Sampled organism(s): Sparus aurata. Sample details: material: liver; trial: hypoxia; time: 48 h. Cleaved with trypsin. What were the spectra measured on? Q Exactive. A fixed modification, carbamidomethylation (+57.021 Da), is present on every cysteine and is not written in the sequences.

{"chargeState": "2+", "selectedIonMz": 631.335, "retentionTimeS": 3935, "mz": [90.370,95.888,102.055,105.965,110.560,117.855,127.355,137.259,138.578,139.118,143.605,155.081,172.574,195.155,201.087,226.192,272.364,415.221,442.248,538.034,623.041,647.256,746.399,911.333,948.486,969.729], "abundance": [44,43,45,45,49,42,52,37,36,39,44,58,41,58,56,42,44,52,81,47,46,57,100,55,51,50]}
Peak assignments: {"y6": 746.399, "y8": 948.486, "b2": 201.087, "b4": 415.221, "a1": 102.055}
Peptide matches:
* EALTTSELIER: probable, 90%
Modified residues: none; Molecular formula: C53H92N14O21; Calculated monoisotopic mass: 1260.6561 Da; Protein: Metalloendopeptidase (LOC115586111, A0A671X9Q6); Position in protein: 22-32; Organism: Sparus aurata; Precursor neutral mass: 1260.655 Da; Stretches of unproven order: E1-A2, S6-R11